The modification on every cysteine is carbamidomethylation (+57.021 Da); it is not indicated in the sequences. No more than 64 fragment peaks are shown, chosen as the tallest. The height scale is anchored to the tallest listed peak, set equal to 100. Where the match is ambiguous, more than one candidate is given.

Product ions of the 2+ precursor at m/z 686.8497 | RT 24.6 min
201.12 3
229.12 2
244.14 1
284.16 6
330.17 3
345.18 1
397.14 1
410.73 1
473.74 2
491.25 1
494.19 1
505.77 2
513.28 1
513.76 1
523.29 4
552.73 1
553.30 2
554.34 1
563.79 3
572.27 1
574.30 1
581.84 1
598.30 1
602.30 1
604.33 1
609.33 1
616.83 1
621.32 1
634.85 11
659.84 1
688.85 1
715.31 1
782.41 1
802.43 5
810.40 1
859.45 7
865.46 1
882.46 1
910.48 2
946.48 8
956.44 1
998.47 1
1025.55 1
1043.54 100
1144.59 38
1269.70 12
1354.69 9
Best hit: DLTPSGPTIQESK
Estimated confidence: secure
Mods: none | Monoisotopic mass: 1371.6882 Da | Precursor error: -2.4 ppm | Intensity explained: 71% | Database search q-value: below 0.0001 | Source protein: Aminoacyl peptidase (CCNA_02753, A0A0H3C9W9) | Protein positions: 201-213 | Neutral mass: 1371.685 Da | Residues the ladder does not order: D1-L2, P7-T8, Q10-K13
Annotation: 201.12 = a2, 229.12 = b2, 330.17 = b3, 345.18 = y3-H2O, 473.74 = y9++, 491.25 = y4, 513.28 = y10-H2O++, 513.76 = y10-NH3++, 553.30 = internal PSGPTI, 563.79 = y11-H2O++, 604.33 = y5, 802.43 = y7, 859.45 = y8, 882.46 = b9, 946.48 = y9, 1043.54 = y10, 1144.59 = y11

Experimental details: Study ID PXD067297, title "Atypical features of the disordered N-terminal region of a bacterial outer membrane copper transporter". The sample originates from Caulobacter vibrioides NA1000. The sample: strain: NA1000; medium: PYE. Proteins were digested with trypsin. For these measurements the instrument was timsTOF Pro.